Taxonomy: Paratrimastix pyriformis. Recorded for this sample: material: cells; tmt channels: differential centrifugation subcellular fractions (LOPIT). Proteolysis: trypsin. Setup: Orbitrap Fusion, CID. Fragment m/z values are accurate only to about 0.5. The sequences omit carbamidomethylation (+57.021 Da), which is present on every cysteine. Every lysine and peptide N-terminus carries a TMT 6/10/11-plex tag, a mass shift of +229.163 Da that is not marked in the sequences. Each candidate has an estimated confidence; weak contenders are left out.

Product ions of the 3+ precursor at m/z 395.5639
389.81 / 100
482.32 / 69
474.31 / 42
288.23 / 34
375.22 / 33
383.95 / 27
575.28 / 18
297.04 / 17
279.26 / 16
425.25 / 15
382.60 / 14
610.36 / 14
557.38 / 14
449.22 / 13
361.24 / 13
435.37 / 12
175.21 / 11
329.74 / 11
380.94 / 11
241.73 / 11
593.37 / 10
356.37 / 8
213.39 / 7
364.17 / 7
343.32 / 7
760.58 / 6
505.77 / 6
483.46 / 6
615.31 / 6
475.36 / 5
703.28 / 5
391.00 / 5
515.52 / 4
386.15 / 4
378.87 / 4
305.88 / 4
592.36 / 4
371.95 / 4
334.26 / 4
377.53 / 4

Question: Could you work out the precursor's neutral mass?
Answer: Taking the proton mass 1.00728 off the m/z and then multiplying by 3 gives 1183.670 Da.

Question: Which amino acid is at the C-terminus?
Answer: Arginine, symbol R.

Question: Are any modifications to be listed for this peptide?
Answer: No, none to report.

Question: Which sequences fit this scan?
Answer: MITQGHIR (99%)

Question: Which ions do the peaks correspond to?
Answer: 175.21 = y1, 241.73 = y4++, 288.23 = y2, 305.88 = y5++, 343.32 = b4-H2O++, 356.37 = y6++, 361.24 = b1, 380.94 = b5++, 389.81 = parent-H2O+++, 425.25 = y3, 449.22 = b6++, 474.31 = b2, 475.36 = b2 isotope, 482.32 = y4, 483.46 = y4 isotope, 505.77 = b7++, 557.38 = b3-H2O, 575.28 = b3, 593.37 = y5-NH3, 610.36 = y5, 703.28 = b4, 760.58 = b5